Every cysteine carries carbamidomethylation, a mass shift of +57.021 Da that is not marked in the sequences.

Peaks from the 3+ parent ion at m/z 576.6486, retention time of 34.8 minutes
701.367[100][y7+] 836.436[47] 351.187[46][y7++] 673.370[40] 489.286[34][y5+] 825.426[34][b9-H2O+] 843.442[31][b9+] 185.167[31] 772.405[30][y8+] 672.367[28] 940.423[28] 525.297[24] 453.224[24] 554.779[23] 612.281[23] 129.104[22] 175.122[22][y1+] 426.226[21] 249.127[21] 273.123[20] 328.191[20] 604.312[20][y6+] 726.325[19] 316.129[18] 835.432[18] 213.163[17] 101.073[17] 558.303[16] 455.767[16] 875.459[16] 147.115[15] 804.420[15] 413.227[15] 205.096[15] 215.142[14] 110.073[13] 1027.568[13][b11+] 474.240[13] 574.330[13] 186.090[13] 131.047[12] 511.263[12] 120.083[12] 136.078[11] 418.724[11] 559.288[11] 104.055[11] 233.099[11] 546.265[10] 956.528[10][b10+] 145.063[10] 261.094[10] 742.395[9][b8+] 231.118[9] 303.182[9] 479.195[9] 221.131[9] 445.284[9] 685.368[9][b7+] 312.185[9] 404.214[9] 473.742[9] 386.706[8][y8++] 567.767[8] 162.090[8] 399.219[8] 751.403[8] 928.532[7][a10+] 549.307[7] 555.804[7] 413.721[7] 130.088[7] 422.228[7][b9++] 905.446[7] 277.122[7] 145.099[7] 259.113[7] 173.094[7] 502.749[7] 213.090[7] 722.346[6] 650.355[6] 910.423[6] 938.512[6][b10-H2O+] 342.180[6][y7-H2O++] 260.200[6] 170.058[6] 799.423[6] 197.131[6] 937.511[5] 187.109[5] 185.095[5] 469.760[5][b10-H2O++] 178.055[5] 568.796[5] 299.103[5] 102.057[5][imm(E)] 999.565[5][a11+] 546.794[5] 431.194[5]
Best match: GREIAGTGTIAPDGTVGR (confidence 90%)
Calculated monoisotopic mass: 1726.8962 Da
Error: +16.0 ppm
Explained intensity: 29%
Residues whose order the peaks leave open: G1-T7, G14-G17
Probable co-eluting peptide: MEATDKISVTTTTATR, charge 3, m/z 575.97; its peaks: b2+ 261.094, y5+ 549.307, y6+ 650.355, y7+ 751.403, y9+ 937.511

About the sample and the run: Recorded for this sample: material: bacterial cells; medium: meat simulation medium; time: exponential growth phase. For digestion, trypsin was used. The instrument in this experiment was Q Exactive HF-X; ions were fragmented by HCD.